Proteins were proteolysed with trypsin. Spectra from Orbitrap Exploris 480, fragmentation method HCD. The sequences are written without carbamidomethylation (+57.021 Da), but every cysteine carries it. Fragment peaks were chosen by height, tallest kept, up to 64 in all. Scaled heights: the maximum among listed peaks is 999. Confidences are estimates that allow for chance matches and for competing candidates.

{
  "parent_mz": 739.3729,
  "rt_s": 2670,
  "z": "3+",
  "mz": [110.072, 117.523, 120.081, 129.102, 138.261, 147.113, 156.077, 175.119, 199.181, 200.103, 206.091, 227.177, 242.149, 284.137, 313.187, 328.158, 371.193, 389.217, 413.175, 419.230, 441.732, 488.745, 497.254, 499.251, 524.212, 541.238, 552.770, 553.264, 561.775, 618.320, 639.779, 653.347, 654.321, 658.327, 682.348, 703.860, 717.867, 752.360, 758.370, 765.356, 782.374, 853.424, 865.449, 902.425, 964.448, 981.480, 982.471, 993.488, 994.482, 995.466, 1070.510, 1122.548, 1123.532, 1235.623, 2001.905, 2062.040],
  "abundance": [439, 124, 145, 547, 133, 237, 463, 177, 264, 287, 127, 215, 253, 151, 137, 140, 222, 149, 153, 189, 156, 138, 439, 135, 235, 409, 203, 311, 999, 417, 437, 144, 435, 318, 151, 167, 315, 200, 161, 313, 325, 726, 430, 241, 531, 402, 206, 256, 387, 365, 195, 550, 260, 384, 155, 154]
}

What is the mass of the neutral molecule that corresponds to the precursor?
Mass (neutral) 2215.097 Da, computed as (m/z − 1.00728) × 3.

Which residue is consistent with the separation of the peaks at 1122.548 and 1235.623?
The observed gap, 113.075, agrees with the residue mass of leucine or isoleucine (L/I), 113.084.

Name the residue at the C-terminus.
Histidine, written H.

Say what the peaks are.
immonium H 110.072 | y1 156.077 | internal QA 200.103 | internal IQ 242.149 | y2 284.137 | internal LQA 313.187 | internal EIQ 371.193 | y3 413.175 | b8-NH3^2 488.745 | b8^2 497.254 | internal QELQ 499.251 | y4-NH3 524.212 | y4 541.238 | b9-H2O^2 552.770 | b9-NH3^2 553.264 | b9^2 561.775 | b10^2 618.320 | y5 654.321 | b11^2 682.348 | b12^2 717.867 | b6 752.360 | y6-NH3 765.356 | y6 782.374 | y7 853.424 | b7 865.449 | y8-NH3 964.448 | y8 981.480 | b9 1122.548 | b10 1235.623

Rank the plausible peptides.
{"KLHDEEIQELQAQIQEQH": "confident, 99%"}

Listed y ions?
y1, y2, y3, y4, y5, y6, y7 and y8.

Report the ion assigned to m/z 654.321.
What appears at m/z 654.321 is y5, namely the last 5 residues (IQEQH), charge 1+.

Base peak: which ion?
Peak m/z 561.775 -> b9^2: the first 9 residues (KLHDEEIQE), charge 2+.